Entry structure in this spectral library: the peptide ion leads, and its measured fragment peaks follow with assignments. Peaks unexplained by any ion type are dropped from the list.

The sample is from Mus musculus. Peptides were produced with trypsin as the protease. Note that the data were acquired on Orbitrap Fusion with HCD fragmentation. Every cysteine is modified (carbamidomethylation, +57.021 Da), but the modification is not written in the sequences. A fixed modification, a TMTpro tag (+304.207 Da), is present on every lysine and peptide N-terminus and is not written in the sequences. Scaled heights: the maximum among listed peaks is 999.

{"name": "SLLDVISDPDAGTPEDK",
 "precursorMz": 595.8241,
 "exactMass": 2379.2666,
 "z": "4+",
 "peak_list": [[102.055,56,"E immonium"],[230.114,54,"internal-AGT"],[284.125,167,"internal-PDA"],[305.216,84,"whole tag"],[341.147,51,"internal-PDAG"],[387.721,46,"y4-H2O++"],[392.249,124,"b1"],[396.726,235,"y4++"],[442.198,44,"internal-PDAGT"],[451.322,644,"y1"],[466.757,54,"y6-H2O++"],[505.333,227,"b2"],[566.350,255,"y2"],[608.315,81,"y9-H2O++"],[618.419,143,"b3"],[677.382,275,"y3-H2O"],[695.390,158,"y3"],[733.444,999,"b4"],[792.446,444,"y4"],[832.513,402,"b5"],[945.601,50,"b6"],[1147.652,75,"b8"]]}
Confidence: 0.99

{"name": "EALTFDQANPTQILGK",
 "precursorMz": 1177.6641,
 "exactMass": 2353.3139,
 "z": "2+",
 "peak_list": [[244.093,139,"internal-DQ"],[305.216,172,"whole tag"],[406.261,126,"a1"],[434.258,509,"b1"],[440.251,132,"internal-PTQI"],[451.321,459,"y1"],[505.297,588,"b2"],[508.344,999,"y2"],[618.381,435,"b3"],[621.428,807,"y3"],[719.428,321,"b4"],[734.512,433,"y4"],[866.493,201,"b5"],[981.523,479,"b6"],[1060.671,575,"y7"],[1109.585,272,"b7"],[1180.622,302,"b8"],[1266.668,173,"a9"],[1277.642,145,"b9-NH3"],[1294.662,364,"b9"],[1295.668,396,"b9 isotope"]]}
Confidence: 0.99